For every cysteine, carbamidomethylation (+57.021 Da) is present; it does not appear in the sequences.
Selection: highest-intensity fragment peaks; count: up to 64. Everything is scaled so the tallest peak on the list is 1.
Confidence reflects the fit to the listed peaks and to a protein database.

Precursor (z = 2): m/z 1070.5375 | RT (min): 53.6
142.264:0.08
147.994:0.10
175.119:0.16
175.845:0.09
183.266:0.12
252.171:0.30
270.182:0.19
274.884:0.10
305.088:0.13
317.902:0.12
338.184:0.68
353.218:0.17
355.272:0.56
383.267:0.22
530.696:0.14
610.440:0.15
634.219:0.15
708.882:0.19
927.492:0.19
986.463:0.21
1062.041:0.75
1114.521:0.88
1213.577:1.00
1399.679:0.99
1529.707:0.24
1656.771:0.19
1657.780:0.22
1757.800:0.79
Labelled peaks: 175.119: y(1), 338.184: y(2), 927.492: b(7), 986.463: y(7), 1062.041: precursor-17^2, 1114.521: y(8), 1213.577: y(9), 1399.679: y(10)
Plausible peptides:
1. [Acetyl]-KLLTQDWVQENYLEYR	0.90
PTMs: acetylation on the N-terminus
Bond coverage: 6 of 15

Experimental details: Origin (species): Homo sapiens. Proteolytic enzyme: trypsin. Fragment ions were generated by HCD.